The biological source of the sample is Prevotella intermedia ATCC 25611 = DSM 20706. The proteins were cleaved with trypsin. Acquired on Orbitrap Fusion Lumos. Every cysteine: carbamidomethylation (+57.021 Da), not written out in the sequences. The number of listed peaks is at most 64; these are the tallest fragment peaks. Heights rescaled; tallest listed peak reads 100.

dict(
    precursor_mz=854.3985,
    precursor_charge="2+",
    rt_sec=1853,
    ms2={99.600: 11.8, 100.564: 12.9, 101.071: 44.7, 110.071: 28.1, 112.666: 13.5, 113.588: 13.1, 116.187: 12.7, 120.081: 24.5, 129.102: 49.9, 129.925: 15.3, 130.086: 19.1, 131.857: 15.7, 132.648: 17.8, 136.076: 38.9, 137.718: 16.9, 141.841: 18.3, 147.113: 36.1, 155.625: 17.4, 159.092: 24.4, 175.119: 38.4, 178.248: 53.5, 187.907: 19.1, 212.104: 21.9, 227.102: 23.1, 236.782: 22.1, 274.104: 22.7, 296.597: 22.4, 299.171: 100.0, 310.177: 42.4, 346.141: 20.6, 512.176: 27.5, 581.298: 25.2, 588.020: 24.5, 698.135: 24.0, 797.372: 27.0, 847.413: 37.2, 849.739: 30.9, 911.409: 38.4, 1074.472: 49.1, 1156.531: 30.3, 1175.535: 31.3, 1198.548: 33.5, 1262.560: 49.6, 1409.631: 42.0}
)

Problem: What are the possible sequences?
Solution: IGQFSTYNTDVM(+15.99)TSK
Est. probability: 99%

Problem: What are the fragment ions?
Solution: 147.11 -> y1, 581.30 -> y5, 1074.47 -> y9, 1175.54 -> y10, 1262.56 -> y11, 1409.63 -> y12, 299.17 -> b3, 797.37 -> b7, 911.41 -> b8, 129.10 -> y1-18, 130.09 -> y1-17, 847.41 -> y8-64, 101.07 -> imm(Q), 120.08 -> imm(F), 136.08 -> imm(Y)

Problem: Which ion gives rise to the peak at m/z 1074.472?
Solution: The peak at m/z 1074.472 belongs to y9, i.e. the last 9 residues (YNTDVMTSK), charge 1+.

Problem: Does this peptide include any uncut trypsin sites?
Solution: Missed sites: 0.